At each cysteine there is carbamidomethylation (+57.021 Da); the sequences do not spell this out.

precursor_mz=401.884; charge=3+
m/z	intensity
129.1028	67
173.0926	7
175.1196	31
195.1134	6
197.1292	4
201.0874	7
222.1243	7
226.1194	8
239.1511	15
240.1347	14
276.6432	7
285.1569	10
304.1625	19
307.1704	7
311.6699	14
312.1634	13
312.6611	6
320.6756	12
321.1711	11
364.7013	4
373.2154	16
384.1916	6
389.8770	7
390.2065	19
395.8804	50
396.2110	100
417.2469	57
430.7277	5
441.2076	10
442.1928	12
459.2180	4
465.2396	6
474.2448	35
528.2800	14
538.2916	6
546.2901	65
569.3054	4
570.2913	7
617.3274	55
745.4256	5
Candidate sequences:
1. QKSDKAELER, probability 99%
PTMs: none
Molecular formula: C49H86N16O19
Monoisotopic mass: 1202.6255 Da
Bond coverage: 9 of 9
Taxon: Homo sapiens
Observed mass: 1202.630 Da
Stretches of unproven order: none
Peak assignments:
129.1028	67	unassigned
173.0926	7	int. AE-CO
175.1196	31	y1
195.1134	6	unassigned
197.1292	4	unassigned
201.0874	7	int. AE
222.1243	7	unassigned
226.1194	8	unassigned
239.1511	15	b2-H2O
240.1347	14	b2-NH3
276.6432	7	unassigned
285.1569	10	b5-H2O++
304.1625	19	y2
307.1704	7	unassigned
311.6699	14	unassigned
312.1634	13	unassigned
312.6611	6	unassigned
320.6756	12	b6-H2O++
321.1711	11	b6-NH3++
364.7013	4	y6-NH3++
373.2154	16	y6++
384.1916	6	unassigned
389.8770	7	unassigned
390.2065	19	unassigned
395.8804	50	precursor-H2O+++
396.2110	100	precursor-NH3+++
417.2469	57	y3
430.7277	5	y7++
441.2076	10	b4-H2O
442.1928	12	b4-NH3
459.2180	4	b4
465.2396	6	y8-H2O++
474.2448	35	y8++
528.2800	14	y4-H2O
538.2916	6	y9++
546.2901	65	y4
569.3054	4	b5-H2O
570.2913	7	b5-NH3
617.3274	55	y5
745.4256	5	y6

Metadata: The sample was taken from Homo sapiens. Protease used: trypsin. The fragmentation method was HCD.